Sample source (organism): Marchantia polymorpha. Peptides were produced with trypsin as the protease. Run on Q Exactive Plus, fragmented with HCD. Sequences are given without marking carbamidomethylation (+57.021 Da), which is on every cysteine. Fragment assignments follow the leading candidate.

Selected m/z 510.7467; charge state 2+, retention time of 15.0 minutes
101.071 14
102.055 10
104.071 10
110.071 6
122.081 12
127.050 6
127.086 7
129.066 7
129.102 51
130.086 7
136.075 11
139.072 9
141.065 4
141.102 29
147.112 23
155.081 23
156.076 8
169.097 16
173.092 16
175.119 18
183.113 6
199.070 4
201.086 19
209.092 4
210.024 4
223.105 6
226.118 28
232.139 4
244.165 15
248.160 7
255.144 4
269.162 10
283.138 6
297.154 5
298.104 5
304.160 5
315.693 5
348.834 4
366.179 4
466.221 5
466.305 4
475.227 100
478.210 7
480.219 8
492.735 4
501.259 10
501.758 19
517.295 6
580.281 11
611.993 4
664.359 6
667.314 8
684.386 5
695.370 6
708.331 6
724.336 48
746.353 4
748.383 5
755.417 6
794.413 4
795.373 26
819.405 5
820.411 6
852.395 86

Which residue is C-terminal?
Arginine (R).

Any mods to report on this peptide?
Nope.

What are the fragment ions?
175.119 y1 +R | 580.281 y4 +YQN | 667.314 y5 +S | 724.336 y6 +G | 795.373 y7 +A | 852.395 y8 +G | 475.227 y9^2 +P | 169.097 b2 +AP | 226.118 b3 +G | 297.154 b4 +A | 466.221 y9-H2O^2 | 141.102 a2 | 269.162 a4 | 127.086 internal PG-CO | 129.066 internal GA | 155.081 internal PG | 283.138 internal PGAG | 101.071 immonium Q | 136.075 immonium Y

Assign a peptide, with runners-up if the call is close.
APGAGSYQNR 99%

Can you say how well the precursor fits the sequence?
m/z calculated: 510.7465. Resulting error: +0.4 ppm.

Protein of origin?
Amine oxidase domain-containing protein (AXG93_4034s1080, A0A176WQ61), residues 205 to 214.

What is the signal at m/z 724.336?
Peak m/z 724.336 -> y6: the last 6 residues (GSYQNR), charge 1+.